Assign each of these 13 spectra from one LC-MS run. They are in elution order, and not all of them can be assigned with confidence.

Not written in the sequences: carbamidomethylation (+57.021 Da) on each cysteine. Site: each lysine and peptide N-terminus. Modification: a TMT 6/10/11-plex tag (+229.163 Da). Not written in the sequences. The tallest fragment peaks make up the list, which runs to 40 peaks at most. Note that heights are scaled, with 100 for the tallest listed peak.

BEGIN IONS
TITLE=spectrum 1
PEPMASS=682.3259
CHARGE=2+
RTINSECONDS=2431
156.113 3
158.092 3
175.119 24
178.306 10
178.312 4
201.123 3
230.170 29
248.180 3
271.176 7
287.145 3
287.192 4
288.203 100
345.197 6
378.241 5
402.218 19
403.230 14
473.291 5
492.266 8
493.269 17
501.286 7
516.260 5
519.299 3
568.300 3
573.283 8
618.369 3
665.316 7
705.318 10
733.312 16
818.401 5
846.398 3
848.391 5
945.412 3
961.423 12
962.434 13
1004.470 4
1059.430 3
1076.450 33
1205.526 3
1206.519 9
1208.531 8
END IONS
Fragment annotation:
288.203,y2
1076.450,b8
230.170,cleaved tag
175.119,y1
402.218,b2
733.312,b5
403.230,y3
962.434,y8
961.423,b7
705.318,a5
573.283,b4
271.176,y2-NH3
516.260,b3
818.401,a6
848.391,y7
287.192,b1
158.092,y1-NH3
846.398,b6
1059.430,b8-NH3
945.412,y8-NH3
ID: GDNGCIDDIR
Reliability: very high, 98%
Mods: only the fixed ones; Chemical formula: C51[13C]4H91N16[15N]O21S; Precursor mass error: -2.1 ppm; Bond coverage: 9 of 9; Cleavage: one end was not made by the enzyme

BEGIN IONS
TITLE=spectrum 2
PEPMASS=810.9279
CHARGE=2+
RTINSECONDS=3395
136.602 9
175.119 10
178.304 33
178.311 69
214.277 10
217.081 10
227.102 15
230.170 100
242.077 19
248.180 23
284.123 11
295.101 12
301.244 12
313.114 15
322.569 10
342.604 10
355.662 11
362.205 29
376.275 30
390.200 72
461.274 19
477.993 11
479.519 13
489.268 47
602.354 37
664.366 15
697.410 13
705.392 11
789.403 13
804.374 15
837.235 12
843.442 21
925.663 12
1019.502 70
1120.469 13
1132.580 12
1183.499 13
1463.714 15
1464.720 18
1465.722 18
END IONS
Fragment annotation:
230.170,cleaved tag
390.200,b1
1019.502,y6
489.268,b2
602.354,b3
376.275,y1
362.205,a1
461.274,a2
664.366,y3
1132.580,y7
ID: CVLPEECQK
Reliability: very high, 98%
Mods: only the fixed ones; Chemical formula: C63[13C]8H119N15[15N]2O21S2; Precursor mass error: -0.3 ppm; Bond coverage: 5 of 8; Cleavage: one end was not made by the enzyme

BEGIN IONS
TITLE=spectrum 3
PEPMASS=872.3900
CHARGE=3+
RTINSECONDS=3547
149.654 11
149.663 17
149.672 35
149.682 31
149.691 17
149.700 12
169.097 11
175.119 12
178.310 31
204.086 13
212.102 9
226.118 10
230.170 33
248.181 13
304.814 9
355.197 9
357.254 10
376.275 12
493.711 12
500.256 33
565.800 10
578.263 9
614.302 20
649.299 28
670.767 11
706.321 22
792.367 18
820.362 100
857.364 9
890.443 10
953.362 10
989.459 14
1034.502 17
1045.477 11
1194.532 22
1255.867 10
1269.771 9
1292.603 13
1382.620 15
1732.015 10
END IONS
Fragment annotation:
820.362,b6
230.170,cleaved tag
500.256,y4
649.299,b4
1194.532,y10
706.321,b5
614.302,y5
792.367,a6
1034.502,y9
1382.620,y12
175.119,y1
169.097,internal PA
1045.477,b9
890.443,y7
226.118,internal PAG
578.263,b3
212.102,internal NP
ID: MCGAGNPAGTSSTCGSYLNPNNR
Reliability: very high, 99%
Mods: only the fixed ones; Chemical formula: C101[13C]4H168N33[15N]O38S3; Precursor mass error: -1.7 ppm; Bond coverage: 12 of 22; Cleavage: one end was not made by the enzyme

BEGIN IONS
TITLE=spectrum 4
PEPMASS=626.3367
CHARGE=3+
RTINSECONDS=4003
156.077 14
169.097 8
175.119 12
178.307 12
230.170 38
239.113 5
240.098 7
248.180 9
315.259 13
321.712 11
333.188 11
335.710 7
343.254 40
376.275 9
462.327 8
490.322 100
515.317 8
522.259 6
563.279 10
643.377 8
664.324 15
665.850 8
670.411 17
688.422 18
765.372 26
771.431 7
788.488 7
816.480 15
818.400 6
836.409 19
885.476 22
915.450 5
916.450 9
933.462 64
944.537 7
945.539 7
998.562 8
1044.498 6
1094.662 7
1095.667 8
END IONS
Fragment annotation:
490.322,b2
933.462,y9
343.254,b1
230.170,cleaved tag
765.372,y7
836.409,y8
688.422,b4
670.411,b4-H2O
664.324,y6
816.480,b5
315.259,a1
175.119,y1
333.188,y3
563.279,y5
462.327,a2
169.097,internal PA
945.539,b6 isotope
788.488,a5
944.537,b6
1044.498,y10-NH3
818.400,y8-H2O
522.259,y10-H2O 2+
915.450,y9-H2O
ID: IFPTQQPATTTEASR
Reliability: very high, 99%
Mods: only the fixed ones; Chemical formula: C79[13C]4H134N21[15N]O27; Precursor mass error: -0.6 ppm; Bond coverage: 11 of 14; Cleavage: one end was not made by the enzyme

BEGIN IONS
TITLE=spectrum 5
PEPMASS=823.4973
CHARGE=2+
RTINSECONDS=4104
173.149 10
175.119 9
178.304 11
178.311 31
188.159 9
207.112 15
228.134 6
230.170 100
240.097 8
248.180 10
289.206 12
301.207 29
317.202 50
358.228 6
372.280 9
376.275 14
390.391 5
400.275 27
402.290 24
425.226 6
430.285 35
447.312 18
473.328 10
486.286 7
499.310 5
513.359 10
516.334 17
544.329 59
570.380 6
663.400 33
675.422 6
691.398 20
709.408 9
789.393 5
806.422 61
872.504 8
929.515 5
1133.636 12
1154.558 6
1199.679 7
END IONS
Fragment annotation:
230.170,cleaved tag
430.285,y2-NH3
301.207,b1
400.275,b2
447.312,y2
376.275,y1
1133.636,y9
513.359,b3
372.280,a2
872.504,b7
1199.679,b10
486.286,y7-H2O 2+
570.380,b4
675.422,y4
ID: AVIGSNTVVEAK
Reliability: very high, 99%
Mods: only the fixed ones; Chemical formula: C67[13C]8H130N16[15N]2O22; Precursor mass error: -1.0 ppm; Bond coverage: 8 of 11; Cleavage: one end was not made by the enzyme

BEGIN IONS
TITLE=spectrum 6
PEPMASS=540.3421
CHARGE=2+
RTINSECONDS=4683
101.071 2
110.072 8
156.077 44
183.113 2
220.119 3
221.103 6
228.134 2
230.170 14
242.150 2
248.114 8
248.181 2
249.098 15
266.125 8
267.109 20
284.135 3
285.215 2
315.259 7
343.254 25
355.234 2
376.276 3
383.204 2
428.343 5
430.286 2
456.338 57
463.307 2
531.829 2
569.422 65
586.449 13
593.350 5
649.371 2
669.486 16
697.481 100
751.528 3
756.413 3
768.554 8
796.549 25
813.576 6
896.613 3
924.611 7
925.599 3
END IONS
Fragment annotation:
697.481,b4
569.422,b3
456.338,b2
156.077,y1
796.549,b5
343.254,b1
267.109,y2-NH3
669.486,a4
230.170,cleaved tag
110.072,immonium H
266.125,y2-H2O
768.554,a5
315.259,a1
924.611,b6
428.343,a2
896.613,a6
284.135,y2
242.150,internal LQ
383.204,y3
531.829,parent-NH3 2+
101.071,immonium Q
355.234,internal LLQ
228.134,internal QV
ID: LLLQVQH
Reliability: very high, 99%
Mods: only the fixed ones; Chemical formula: C47[13C]4H87N12[15N]O12; Precursor mass error: -0.5 ppm; Bond coverage: 6 of 6; Cleavage: one end was not made by the enzyme

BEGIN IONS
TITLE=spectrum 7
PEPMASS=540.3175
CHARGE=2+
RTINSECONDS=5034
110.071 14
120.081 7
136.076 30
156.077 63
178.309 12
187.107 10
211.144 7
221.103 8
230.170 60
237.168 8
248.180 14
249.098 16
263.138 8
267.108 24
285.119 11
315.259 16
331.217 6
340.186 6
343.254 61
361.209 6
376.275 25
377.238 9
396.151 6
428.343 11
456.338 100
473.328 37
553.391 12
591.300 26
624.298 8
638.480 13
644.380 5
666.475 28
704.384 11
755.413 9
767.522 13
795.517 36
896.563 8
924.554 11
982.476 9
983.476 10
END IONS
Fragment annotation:
456.338,b2
156.077,y1
343.254,b1
230.170,cleaved tag
795.517,b5
666.475,b4
267.108,y2-H2O
315.259,a1
110.071,immonium H
638.480,a4
767.522,a5
553.391,b3
285.119,y2
924.554,b6
428.343,a2
624.298,y5
896.563,a6
211.144,internal LP
396.151,y3-H2O
340.186,internal PLE
ID: LLPLEEH
Reliability: very high, 99%
Mods: only the fixed ones; Chemical formula: C47[13C]4H83N10[15N]O14; Precursor mass error: -1.9 ppm; Bond coverage: 6 of 6; Cleavage: one end was not made by the enzyme

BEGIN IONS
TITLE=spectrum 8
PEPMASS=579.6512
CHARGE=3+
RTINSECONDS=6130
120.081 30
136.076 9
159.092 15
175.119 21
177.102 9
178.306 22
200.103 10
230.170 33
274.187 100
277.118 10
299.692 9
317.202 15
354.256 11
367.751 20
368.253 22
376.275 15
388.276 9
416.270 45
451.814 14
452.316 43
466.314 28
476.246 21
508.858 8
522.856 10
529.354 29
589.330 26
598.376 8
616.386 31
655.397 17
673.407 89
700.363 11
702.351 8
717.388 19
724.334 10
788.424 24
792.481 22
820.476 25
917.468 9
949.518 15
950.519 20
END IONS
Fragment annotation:
274.187,y2
673.407,b5
416.270,b2
230.170,cleaved tag
616.386,b4
120.081,immonium F
529.354,b3
589.330,y5
820.476,b6
788.424,y7
792.481,a6
175.119,y1
476.246,y4
717.388,y6
655.397,b5-H2O
949.518,b7
317.202,b1
700.363,y6-NH3
200.103,internal AQ
277.118,internal FE
388.276,a2
917.468,y8
598.376,b4-H2O
ID: SVISGFEAQLSDVR
Reliability: very high, 99%
Mods: only the fixed ones; Chemical formula: C73[13C]4H126N19[15N]O25; Precursor mass error: +0.6 ppm; Bond coverage: 12 of 13; Cleavage: one end was not made by the enzyme

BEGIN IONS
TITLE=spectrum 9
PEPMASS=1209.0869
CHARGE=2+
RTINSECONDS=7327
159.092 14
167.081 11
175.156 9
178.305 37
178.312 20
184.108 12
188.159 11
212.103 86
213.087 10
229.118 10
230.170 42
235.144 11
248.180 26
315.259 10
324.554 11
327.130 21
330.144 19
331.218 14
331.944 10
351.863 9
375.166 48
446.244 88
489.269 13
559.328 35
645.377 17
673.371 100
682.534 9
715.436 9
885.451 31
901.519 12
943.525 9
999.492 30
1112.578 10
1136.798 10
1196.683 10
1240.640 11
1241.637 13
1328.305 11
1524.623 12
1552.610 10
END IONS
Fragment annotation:
673.371,b4
446.244,b2
375.166,internal PNY
230.170,cleaved tag
559.328,b3
885.451,b6
999.492,b7
327.130,internal NPD
645.377,a4
331.218,b1
1241.637,b9 isotope
1240.640,b9
1112.578,b8
ID: TDLNPDNLQGGDDLDPNYVL
Reliability: high, 90%
Mods: only the fixed ones; Chemical formula: C101[13C]4H162N25[15N]O39; Precursor mass error: -0.2 ppm; Bond coverage: 8 of 19; Cleavage: one end was not made by the enzyme

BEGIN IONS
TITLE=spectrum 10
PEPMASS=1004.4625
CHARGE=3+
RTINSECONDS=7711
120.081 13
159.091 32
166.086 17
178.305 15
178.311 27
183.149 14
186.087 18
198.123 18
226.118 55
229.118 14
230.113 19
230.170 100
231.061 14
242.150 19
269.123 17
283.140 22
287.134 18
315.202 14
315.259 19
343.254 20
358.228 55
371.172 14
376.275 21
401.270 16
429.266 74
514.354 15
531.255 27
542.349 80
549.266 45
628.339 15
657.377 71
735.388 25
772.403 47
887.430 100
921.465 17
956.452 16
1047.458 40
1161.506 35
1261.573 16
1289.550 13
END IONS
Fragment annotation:
887.430,b6
230.170,cleaved tag
542.349,b3
429.266,b2
657.377,b4
226.118,internal PQ
358.228,b1
772.403,b5
549.266,y5
1047.458,b7
1161.506,b8
159.091,immonium W
531.255,y5-H2O
283.140,internal PQG
230.113,internal QT
242.150,internal AGL
198.123,internal PQ-CO
287.134,internal QTG
186.087,internal GQ
269.123,internal QTG-H2O
166.086,y1
401.270,a2
514.354,a3
229.118,internal ID
231.061,internal DD
120.081,immonium F
ID: QAIDDDCNQTGQMTAGLLDWPQGTF
Reliability: high, 90%
Mods: only the fixed ones; Chemical formula: C125[13C]4H196N33[15N]O45S2; Precursor mass error: +0.6 ppm; Bond coverage: 10 of 24; Cleavage: one end was not made by the enzyme

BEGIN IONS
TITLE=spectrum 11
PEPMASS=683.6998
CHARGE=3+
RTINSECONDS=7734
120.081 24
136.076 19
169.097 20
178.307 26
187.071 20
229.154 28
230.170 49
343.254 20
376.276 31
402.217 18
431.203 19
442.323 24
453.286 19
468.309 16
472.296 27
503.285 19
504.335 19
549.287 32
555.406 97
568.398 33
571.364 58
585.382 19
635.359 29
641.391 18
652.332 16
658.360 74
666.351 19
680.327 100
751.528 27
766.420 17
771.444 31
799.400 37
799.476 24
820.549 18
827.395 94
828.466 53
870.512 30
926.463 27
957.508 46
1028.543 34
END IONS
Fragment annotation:
680.327,b4
827.395,b5
230.170,cleaved tag
799.400,a5
549.287,b3
926.463,b6
120.081,immonium F
431.203,y3
402.217,b2
652.332,a4
ID: GDFMFVIPALQVAHFQ
Reliability: low, 60%

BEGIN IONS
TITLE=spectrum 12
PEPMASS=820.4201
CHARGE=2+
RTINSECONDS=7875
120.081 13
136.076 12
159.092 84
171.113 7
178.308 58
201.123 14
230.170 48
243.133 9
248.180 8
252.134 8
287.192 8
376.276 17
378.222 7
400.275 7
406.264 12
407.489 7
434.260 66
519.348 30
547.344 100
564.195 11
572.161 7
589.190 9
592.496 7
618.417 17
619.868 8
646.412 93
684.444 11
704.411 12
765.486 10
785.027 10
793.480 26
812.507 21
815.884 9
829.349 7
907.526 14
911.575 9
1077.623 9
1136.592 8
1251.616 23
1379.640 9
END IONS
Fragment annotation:
547.344,b3
646.412,b4
159.092,immonium W
434.260,b2
230.170,cleaved tag
519.348,a3
793.480,b5
1251.616,b9
618.417,a4
907.526,b6
120.081,immonium F
406.264,a2
765.486,a5
287.192,b1
1136.592,b8
829.349,y7-H2O
ID: GFIVFNNDDWAL
Reliability: very high, 99%
Mods: only the fixed ones; Chemical formula: C75[13C]4H111N16[15N]O21; Precursor mass error: +0.7 ppm; Bond coverage: 8 of 11; Cleavage: one end was not made by the enzyme

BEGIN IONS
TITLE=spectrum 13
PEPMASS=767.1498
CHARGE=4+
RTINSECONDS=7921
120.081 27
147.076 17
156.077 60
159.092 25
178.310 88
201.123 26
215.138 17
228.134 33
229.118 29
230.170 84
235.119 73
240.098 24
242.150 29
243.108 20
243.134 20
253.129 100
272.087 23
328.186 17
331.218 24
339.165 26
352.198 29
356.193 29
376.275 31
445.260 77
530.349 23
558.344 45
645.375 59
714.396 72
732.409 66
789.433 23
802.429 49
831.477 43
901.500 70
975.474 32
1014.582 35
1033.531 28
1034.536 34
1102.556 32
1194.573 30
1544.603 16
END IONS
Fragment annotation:
253.129,y2
230.170,cleaved tag
445.260,b2
235.119,y2-H2O
714.396,b5-H2O
732.409,b5
156.077,y1
645.375,b4
558.344,b3
831.477,b6
1034.536,b8 isotope
228.134,internal NL
356.193,internal VQQ
352.198,y3
229.118,internal VE
242.150,internal LQ
1033.531,b8
201.123,internal LS
331.218,b1
530.349,a3
243.108,internal QN
243.134,internal EL
328.186,internal VVE
215.138,internal EL-CO
ID: TNLSSVSDCVQQVVELLQEQNIVPH
Reliability: high, 90%
Mods: only the fixed ones; Chemical formula: C128[13C]4H218N35[15N]O45S; Precursor mass error: -0.0 ppm; Bond coverage: 10 of 24; Cleavage: one end was not made by the enzyme

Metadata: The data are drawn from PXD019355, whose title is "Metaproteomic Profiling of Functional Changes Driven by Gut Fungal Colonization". Sample source (organism): Mus musculus. Sample details: material: jejunal tissue. Protease used: trypsin. Fragmentation was carried out by HCD, with Orbitrap Fusion Lumos as the instrument.